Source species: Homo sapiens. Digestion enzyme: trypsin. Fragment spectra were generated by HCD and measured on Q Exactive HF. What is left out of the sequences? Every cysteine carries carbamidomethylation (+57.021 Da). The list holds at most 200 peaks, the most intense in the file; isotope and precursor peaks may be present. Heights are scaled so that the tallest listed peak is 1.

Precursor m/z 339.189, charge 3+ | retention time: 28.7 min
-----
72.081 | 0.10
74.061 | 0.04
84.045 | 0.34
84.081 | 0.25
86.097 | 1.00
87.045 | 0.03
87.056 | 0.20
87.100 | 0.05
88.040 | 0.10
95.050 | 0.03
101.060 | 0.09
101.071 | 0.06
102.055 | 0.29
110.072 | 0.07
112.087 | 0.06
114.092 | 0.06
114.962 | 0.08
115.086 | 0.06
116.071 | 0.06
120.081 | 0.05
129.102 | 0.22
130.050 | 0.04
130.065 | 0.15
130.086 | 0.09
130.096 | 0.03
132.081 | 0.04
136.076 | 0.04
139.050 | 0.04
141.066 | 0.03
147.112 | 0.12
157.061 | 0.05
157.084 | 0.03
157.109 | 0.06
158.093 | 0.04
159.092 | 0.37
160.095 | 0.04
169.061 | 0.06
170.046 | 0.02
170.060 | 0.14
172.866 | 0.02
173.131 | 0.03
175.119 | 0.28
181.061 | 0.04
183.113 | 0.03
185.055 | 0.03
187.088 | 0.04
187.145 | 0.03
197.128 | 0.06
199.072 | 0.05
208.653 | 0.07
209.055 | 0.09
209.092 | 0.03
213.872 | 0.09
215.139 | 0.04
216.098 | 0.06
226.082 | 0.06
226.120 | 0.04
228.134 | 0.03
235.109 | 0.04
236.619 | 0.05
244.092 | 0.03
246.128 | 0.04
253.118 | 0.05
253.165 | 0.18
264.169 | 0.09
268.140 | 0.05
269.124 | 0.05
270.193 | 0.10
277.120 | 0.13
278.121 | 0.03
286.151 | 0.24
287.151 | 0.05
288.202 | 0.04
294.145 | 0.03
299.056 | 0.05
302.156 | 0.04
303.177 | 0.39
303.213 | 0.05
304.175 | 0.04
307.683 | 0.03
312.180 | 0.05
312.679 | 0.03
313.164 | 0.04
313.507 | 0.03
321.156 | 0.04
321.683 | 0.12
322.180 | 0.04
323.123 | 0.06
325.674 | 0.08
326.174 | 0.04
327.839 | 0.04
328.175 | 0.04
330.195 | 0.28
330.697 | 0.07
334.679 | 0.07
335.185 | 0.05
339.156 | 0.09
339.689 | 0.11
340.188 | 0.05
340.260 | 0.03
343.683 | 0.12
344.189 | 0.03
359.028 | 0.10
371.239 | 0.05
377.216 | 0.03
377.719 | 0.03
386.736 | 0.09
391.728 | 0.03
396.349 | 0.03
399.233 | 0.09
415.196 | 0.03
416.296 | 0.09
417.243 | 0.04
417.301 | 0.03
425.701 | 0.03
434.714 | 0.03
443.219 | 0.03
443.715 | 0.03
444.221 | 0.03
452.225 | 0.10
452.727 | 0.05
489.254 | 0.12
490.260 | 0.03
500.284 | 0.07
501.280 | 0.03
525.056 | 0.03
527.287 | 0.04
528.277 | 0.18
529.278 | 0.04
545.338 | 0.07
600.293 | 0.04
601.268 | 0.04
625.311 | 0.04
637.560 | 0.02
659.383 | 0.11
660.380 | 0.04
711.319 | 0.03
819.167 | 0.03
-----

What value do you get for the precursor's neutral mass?
From (m/z − 1.00728) × 3 we get 1014.545 Da.

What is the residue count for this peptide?
A total of 8 residues.

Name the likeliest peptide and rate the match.
NELNELRK
Confidence: 99%

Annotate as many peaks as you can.
86.097 imm L/I, 84.045 imm E-18, 102.055 imm E, 330.195 y_5(2+), 84.081 imm K-17, 129.102 y_1-18, 87.056 a_1, 321.683 y_5-17(2+), 147.112 y_1, 659.383 y_5, 264.169 y_4-18(2+), 399.233 internal ELR, 416.296 y_3, 130.086 y_1-17, 386.736 y_6(2+), 330.697 y_5(2+)+i, 545.338 y_4, 208.653 y_3(2+), 112.087 imm R-17, 216.098 a_2, 226.082 b_2-18, 303.213 y_2, 87.100 imm L/I+i, 74.061 y_1(2+), 417.301 y_3+i, 244.092 b_2

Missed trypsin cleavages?
1: after R7.